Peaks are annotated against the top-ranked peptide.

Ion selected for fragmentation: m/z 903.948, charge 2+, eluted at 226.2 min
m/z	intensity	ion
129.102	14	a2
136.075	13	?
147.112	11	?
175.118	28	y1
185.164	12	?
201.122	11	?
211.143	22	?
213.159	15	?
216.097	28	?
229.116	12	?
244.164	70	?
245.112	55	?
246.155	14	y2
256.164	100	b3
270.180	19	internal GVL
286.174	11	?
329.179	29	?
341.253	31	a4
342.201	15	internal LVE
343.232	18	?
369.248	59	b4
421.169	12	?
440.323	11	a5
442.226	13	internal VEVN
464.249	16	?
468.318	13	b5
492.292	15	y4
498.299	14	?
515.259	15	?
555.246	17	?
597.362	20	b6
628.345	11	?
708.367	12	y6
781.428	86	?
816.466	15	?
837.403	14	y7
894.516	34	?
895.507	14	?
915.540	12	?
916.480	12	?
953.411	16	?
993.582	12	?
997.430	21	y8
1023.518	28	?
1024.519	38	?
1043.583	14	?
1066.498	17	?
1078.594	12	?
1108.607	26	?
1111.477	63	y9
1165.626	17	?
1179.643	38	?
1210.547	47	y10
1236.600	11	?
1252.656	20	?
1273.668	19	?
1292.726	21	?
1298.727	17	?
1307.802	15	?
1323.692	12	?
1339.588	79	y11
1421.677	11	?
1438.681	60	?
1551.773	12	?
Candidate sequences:
1. VGVLVEVNC[+57.0215]ETDFVAR (fairly high)
Modified residues: carbamidomethylation on C9
Calculated monoisotopic mass: 1805.8982 Da
Explained intensity: 37%
Backbone bonds with an ion: 11 of 15
Precursor neutral mass: 1805.881 Da

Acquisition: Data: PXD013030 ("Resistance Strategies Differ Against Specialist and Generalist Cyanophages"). The digestion used trypsin. Instrument: Q Exactive (fragmentation by HCD).